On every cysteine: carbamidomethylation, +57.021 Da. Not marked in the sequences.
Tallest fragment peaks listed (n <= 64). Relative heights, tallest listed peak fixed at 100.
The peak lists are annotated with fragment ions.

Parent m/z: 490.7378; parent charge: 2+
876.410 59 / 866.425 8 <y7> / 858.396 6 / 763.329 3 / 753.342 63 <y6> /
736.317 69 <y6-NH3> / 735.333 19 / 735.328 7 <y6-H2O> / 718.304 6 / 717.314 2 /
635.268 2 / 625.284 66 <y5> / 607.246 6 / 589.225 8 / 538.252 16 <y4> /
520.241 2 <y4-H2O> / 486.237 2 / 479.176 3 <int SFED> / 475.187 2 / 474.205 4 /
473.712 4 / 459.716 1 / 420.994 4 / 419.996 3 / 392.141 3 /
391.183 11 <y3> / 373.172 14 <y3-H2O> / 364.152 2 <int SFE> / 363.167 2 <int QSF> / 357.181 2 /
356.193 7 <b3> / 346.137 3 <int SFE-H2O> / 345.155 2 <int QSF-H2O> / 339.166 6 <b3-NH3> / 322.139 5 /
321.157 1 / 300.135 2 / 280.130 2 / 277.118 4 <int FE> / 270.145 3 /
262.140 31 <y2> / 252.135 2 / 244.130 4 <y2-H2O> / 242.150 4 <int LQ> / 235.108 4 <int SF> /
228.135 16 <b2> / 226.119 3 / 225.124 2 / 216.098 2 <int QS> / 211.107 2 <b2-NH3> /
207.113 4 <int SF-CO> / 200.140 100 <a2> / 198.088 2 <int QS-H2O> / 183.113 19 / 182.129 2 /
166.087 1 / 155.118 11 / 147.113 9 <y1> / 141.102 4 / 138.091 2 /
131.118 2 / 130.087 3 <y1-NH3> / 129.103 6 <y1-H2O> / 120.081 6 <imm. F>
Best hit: NLQSFEDK
Confidence: near certain, 99%
Explained intensity: 71%
Bonds covered: 7 of 7
Protein: Small ribosomal subunit protein uS9m (LOC113495099, A0A7E5VMG1)
Protein positions: 175-182
Taxon: Trichoplusia ni

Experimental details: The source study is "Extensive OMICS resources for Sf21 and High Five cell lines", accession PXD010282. Species listed for the study: Spodoptera frugiperda and Trichoplusia ni. The sample: strain: High Five; material: cells; extract: tryptic peptides, high pH reversed-phase prefractionated; method: MaxQuant Andromeda peak list, HCD FTMS. Protease for the digest: trypsin. Note that fragments of known charge are reported as if singly charged.